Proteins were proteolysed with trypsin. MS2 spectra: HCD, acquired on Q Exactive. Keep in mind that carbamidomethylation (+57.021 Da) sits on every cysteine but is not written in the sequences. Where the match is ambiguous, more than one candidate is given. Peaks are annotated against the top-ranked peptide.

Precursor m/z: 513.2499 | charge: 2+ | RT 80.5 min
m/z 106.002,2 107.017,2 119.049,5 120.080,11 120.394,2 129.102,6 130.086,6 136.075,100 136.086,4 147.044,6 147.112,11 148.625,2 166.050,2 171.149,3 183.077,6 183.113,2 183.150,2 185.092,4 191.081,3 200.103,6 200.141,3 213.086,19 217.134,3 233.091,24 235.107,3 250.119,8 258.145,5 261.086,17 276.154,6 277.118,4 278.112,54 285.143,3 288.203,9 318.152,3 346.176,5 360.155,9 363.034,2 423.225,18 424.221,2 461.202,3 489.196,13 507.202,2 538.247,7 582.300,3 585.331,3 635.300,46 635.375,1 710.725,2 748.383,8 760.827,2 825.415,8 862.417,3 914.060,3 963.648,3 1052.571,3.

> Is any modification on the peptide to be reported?
The answer is no.

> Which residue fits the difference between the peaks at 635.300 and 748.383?
That is a gap of 113.083, so it matches leucine or isoleucine (L/I) (residue mass 113.084).

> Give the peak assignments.
y1 +K 147.112 | y2 +E 276.154 | y3 +F 423.225 | y4 +D 538.247 | y5 +P 635.300 | y5^2 318.152 | y6 +I 748.383 | b2 +YN 278.112 | y1-H2O 129.102 | y1-NH3 130.086 | y2-H2O 258.145 | b2-NH3 261.086 | a2 250.119 | int(PD-CO) 185.092 | int(PD) 213.086 | int(FE) 277.118 | int(PDF) 360.155 | int(PDFE) 489.196 | imm(F) 120.080 | imm(Y) 136.075

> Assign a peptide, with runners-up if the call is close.
  YNIPDFEK: very high

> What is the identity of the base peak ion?
The peak at m/z 136.075 comes from imm(Y), that is, the immonium ion of tyrosine.

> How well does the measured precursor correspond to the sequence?
The theoretical value, m/z 513.2506, yields a relative error of -1.3 ppm.

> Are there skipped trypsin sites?
None present.

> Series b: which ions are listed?
b2.